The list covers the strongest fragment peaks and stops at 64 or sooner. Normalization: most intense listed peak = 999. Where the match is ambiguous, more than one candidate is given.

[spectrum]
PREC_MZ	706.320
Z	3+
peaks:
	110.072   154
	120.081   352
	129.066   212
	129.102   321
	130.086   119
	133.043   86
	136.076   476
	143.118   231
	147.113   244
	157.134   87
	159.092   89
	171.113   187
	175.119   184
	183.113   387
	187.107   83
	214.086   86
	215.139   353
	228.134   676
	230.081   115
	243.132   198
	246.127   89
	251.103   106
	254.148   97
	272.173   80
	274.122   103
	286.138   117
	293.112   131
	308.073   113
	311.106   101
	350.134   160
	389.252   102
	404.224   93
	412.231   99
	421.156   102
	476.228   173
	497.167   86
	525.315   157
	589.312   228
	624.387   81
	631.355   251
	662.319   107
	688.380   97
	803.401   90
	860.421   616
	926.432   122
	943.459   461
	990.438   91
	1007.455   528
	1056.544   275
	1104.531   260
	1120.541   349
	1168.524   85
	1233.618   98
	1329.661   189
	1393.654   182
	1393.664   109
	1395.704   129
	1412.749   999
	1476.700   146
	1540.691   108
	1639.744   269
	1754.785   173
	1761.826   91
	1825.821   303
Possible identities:
- GAVADYM[Oxidation]C[Carbamidomethyl]LIM[Oxidation]GGDNQNKK | 0.99
Mods: oxidation on M7, carbamidomethylation on C8 and oxidation on M11; Formula: C86H141N25O31S3; Matched intensity: 53%; Cleavages seen: 12 of 18; Stretches of unproven order: G1-A2, A4-Y6, G13-D14, N15-Q16, N17-K18
Ion assignments:
147.113,y1
389.252,y3
631.355,y5
803.401,y7
860.421,y8
1007.455,y9
1120.541,y10
1233.618,y11
1393.654,y12
1540.691,y13
129.066,b2
228.134,b3
129.102,y1-18
130.086,y1-17
943.459,y9-64
990.438,y9-17
1056.544,y10-64
1329.661,y12-64
1476.700,y13-64
1639.744,y14-64
1754.785,y15-64
1825.821,y16-64
230.081,GGD internal
286.138,VAD internal
350.134,ADY internal
421.156,M[Oxidation]C[Carbamidomethyl]L internal
497.167,ADYM[Oxidation] internal
133.043,immonium C(cam)
136.076,immonium Y

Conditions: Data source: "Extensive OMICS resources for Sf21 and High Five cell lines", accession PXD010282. Organisms in this study: Spodoptera frugiperda and Trichoplusia ni. Recorded for this sample: strain: Sf21; material: cells; extract: tryptic peptides, high pH reversed-phase prefractionated; method: MaxQuant Andromeda peak list, HCD FTMS. Enzyme used for proteolysis: trypsin. Charge deconvolution was applied to those fragments whose charge was readable.